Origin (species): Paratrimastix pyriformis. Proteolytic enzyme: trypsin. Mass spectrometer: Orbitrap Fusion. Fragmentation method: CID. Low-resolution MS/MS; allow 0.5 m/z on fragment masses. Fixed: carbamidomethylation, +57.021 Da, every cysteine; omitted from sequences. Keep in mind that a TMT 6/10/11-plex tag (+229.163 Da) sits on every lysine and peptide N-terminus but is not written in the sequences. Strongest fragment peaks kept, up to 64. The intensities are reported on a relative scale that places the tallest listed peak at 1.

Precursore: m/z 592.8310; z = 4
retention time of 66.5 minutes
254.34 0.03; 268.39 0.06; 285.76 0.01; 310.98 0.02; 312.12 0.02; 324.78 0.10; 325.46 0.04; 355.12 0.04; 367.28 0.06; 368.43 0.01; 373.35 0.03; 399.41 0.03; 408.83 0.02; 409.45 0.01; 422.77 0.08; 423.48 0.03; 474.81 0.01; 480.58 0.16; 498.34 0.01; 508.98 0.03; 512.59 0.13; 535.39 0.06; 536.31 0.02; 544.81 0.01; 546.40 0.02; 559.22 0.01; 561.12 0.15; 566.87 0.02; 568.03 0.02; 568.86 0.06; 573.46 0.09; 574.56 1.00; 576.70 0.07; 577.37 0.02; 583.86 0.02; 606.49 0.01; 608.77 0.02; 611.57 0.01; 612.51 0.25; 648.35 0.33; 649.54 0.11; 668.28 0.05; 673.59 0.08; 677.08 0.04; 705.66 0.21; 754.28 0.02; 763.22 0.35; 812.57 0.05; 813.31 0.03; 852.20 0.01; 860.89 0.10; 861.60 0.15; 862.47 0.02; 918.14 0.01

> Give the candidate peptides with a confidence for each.
1. HPALPVDGEAEPEAPPKR | 99%

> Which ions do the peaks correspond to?
268.39 is b3(2+) | 324.78 is b4(2+) | 367.28 is b1 | 368.43 is b1 isotope | 373.35 is b5(2+) | 399.41 is y5(2+) | 422.77 is b6(2+) | 480.58 is b7(2+) | 512.59 is y7(2+) | 535.39 is b3 | 536.31 is b3 isotope | 573.46 is b9(2+) | 574.56 is y14(3+) | 608.77 is b10(2+) | 612.51 is y9(2+) or y3-NH3 | 648.35 is b4 | 649.54 is b4 isotope | 673.59 is b11(2+) | 677.08 is y10(2+) | 705.66 is y11(2+) | 763.22 is y12(2+) | 812.57 is y13(2+) | 860.89 is y14(2+)

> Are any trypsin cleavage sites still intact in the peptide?
Missed sites: 1, after K17.

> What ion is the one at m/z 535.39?
What appears at m/z 535.39 is b3, namely the first 3 residues (HPA), charge 1+.

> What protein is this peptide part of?
Alpha-1,3/1,6-mannosyltransferase ALG2 (PAPYR_3343, A0ABQ8UMC4), residues 409 to 426.

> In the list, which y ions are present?
y5, y7, y10, y11, y12, y13 and y14.